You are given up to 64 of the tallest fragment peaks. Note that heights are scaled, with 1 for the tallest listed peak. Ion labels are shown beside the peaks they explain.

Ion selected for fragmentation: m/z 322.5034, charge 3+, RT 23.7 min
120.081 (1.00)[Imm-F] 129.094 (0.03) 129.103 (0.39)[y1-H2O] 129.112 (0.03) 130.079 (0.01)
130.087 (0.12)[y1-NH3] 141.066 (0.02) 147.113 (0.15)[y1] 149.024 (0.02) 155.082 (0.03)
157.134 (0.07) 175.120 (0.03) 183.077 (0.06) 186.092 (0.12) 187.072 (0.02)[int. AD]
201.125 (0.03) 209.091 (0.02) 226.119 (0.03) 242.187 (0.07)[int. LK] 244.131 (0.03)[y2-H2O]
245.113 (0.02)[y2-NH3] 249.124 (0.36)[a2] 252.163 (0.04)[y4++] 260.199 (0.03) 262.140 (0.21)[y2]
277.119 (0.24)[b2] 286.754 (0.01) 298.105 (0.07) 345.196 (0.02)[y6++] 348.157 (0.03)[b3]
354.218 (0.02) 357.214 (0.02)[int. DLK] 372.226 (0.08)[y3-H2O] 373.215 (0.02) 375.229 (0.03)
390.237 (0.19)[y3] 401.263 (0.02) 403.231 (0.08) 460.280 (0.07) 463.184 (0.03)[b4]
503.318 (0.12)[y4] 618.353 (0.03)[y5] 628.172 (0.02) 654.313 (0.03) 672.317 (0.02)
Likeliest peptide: FEADLKDK
Chance of being right: 99%
Calculated monoisotopic mass: 964.4866 Da
Precursor mass error: +1.9 ppm
Protein's organism: Homo sapiens
Precursor neutral mass: 964.488 Da
Stretches of unproven order: F1-E2

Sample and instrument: Derived from Homo sapiens. Protease used: trypsin. Peptide fragmentation: HCD.